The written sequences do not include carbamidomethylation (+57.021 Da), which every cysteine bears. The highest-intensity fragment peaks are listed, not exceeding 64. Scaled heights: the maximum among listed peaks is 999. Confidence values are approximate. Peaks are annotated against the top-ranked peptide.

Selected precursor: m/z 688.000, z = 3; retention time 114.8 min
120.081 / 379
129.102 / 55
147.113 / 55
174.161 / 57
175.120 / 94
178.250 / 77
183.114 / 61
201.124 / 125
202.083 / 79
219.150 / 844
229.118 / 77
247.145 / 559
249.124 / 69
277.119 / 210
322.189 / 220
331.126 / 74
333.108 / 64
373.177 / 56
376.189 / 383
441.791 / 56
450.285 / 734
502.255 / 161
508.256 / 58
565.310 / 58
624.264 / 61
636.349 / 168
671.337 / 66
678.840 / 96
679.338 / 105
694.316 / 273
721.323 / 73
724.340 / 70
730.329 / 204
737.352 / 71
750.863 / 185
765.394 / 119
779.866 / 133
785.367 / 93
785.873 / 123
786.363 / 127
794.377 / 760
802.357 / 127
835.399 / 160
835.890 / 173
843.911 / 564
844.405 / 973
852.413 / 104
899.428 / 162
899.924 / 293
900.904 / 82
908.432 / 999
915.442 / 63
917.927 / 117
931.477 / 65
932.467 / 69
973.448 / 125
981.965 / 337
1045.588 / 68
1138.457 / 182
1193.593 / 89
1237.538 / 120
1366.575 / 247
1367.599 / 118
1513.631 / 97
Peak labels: 120.081 = immonium F; 129.102 = y(1)-H2O; 147.113 = y(1); 183.114 = internal-SL-H2O; 201.124 = internal-SL; 202.083 = internal-NS; 219.150 = a(2); 229.118 = internal-EV; 247.145 = b(2); 249.124 = internal-FE-CO; 277.119 = internal-FE; 331.126 = internal-NSE; 376.189 = b(3); 450.285 = y(3); 565.310 = y(4); 636.349 = y(5); 694.316 = y(12)++; 750.863 = y(13)++; 765.394 = y(6); 785.367 = y(14)-H2O++; 785.873 = y(14)-H2O++ isotope; 794.377 = y(14)++; 835.399 = y(7)-NH3; 843.911 = y(15)++; 844.405 = y(15)++ isotope; 899.428 = y(16)-H2O++; 899.924 = y(16)-NH3++; 908.432 = y(16)++; 973.448 = y(17)-NH3++; 981.965 = y(17)++; 1193.593 = y(10)
Likeliest peptide: VFEVSLGDLNNSEADFRK + a sodium ion in place of a proton (+21.982 Da) (site open) (probable)
Protein: Small ribosomal subunit protein eS1 (rps-3A, P48154)
Location: 64-81
Organism: Caenorhabditis elegans
Neutral mass: 2060.978 Da

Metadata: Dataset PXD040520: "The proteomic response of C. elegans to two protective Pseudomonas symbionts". The sample was taken from Caenorhabditis elegans. The sample: material: whole body; genotype: wild type; treatment: Escherichia coli OP50 (control); time: 12 h post L4 (young adult); medium: peptone-free medium plates. The proteins underwent trypsin digestion. MS2 spectra: HCD, acquired on Orbitrap Fusion Lumos.